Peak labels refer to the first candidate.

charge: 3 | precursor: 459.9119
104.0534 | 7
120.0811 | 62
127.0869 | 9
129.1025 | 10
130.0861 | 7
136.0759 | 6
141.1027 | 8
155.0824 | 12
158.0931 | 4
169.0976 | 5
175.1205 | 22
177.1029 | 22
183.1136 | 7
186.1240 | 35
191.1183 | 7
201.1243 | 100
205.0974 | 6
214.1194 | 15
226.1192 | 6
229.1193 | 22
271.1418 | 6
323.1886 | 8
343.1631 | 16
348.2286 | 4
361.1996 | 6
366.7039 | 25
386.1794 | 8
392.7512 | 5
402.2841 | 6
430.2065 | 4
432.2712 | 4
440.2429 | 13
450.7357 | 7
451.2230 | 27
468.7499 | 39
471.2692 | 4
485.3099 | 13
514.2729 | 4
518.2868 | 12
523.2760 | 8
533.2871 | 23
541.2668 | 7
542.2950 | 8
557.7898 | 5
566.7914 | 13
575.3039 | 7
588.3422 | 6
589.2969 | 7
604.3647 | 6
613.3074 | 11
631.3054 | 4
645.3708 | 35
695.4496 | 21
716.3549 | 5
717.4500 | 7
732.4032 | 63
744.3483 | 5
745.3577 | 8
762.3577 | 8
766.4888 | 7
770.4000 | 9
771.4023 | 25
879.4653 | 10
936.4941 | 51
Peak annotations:
mz,ion
175.1205,y1+ +R
402.2841,y3+ +VK
645.3708,y6+ +GGE
323.1886,y6++
732.4032,y7+ +S
366.7039,y7++
879.4653,y8+ +F
440.2429,y8++
936.4941,y9+ +G
468.7499,y9++
518.2868,y10++ +V
575.3039,y11++ +N
229.1193,b2+ +DL
343.1631,b3+ +N
158.0931,y1-NH3+
566.7914,y11-NH3++
201.1243,a2+
177.1029,int. GF-CO
186.1240,int. NV-CO
205.0974,int. GF
214.1194,int. NV
271.1418,int. NVG
120.0811,immonium F
Putative peptide: DLNVGFSGGEVKR
Confidence: firm
Calculated mass: 1376.7048 Da
Precursor error: +6.6 ppm
Source protein: ABC transporter ATP-binding protein (MMP1168, Q6LY25)
Position in protein: 126-138
Probable co-eluting peptide: GPAPLPQLK (2+, m/z 460.78): b2+ 155.0824, b3+ 226.1192, y4+ 485.3099, y6+ 695.4496, y7+ 766.4888

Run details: The study's record names Nitratidesulfovibrio vulgaris str. Hildenborough and Methanococcus maripaludis S2. Experimental condition: material: whole cells; medium: CCMA medium, anaerobic, 37 °C; time: stationary phase. Digestion of the proteins employed trypsin. The instrument was Orbitrap Exploris 480, and the fragmentation method was HCD.